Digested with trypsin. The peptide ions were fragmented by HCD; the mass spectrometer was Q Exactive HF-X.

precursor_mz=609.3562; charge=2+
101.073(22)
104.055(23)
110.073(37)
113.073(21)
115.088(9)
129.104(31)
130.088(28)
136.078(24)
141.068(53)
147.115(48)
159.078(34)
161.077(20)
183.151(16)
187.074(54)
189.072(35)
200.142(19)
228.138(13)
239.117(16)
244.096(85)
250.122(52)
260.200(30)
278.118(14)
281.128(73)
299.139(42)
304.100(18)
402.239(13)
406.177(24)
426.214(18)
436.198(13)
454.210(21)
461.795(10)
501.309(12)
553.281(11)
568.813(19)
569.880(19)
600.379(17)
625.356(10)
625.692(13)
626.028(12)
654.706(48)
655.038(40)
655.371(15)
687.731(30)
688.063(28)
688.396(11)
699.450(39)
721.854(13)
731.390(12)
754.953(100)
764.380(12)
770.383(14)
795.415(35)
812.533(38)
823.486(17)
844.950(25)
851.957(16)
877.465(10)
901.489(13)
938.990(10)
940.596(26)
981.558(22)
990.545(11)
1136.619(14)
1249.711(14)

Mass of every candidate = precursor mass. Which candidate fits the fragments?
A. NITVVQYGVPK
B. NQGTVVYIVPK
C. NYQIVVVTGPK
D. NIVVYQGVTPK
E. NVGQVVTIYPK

Option C: NYQIVVVTGPK.

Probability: 0.99
Ions assigned: imm. Q (101.073), y1-18 (129.104), y1-17 (130.088), imm. Y (136.078), y1 (147.115), a2 (250.122), b2 (278.118), y4 (402.239), b3 (406.177), y9-18^2 (461.795), y5 (501.309), y6 (600.379), y7 (699.450), y8 (812.533), y9 (940.596)